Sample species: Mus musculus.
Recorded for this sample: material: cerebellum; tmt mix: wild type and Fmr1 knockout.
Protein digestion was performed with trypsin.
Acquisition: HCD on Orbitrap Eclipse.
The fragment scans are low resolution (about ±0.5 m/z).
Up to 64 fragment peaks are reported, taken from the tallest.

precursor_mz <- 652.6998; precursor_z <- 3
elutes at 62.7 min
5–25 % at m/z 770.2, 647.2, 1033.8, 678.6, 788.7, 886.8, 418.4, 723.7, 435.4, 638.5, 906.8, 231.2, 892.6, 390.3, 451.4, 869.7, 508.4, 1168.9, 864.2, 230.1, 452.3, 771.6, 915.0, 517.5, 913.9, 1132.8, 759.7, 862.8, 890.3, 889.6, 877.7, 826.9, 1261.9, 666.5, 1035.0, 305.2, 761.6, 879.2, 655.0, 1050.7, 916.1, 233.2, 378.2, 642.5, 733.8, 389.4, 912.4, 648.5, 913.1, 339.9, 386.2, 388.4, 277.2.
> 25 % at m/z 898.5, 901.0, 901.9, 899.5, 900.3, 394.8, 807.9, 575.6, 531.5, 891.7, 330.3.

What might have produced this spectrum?
[+304.2071]-LLFEVFDENRLTR, 0.85; [+304.2071]-ILFEVFDENRLTR, 0.10

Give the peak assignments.
394.8 (y6 2+), 807.9 (b4), 575.6 (y9 2+), 531.5 (b2), 891.7 (b12 2+), 330.3 (y5 2+), 770.2 (y12 2+), 647.2 (parent-H2O 3+), 678.6 (b3), 788.7 (y6), 418.4 (b1), 906.8 (b5), 390.3 (a1), 1168.9 (b7), 771.6 (y6-NH3), 1261.9 (y10-NH3), 1050.7 (y8), 642.5 (y5-NH3), 389.4 (y3)

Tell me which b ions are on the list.
b1, b2, b3, b4, b5, b7 and b12.

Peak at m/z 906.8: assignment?
mz=906.8; ion=b5; description=the first 5 residues (LLFEV), charge 1+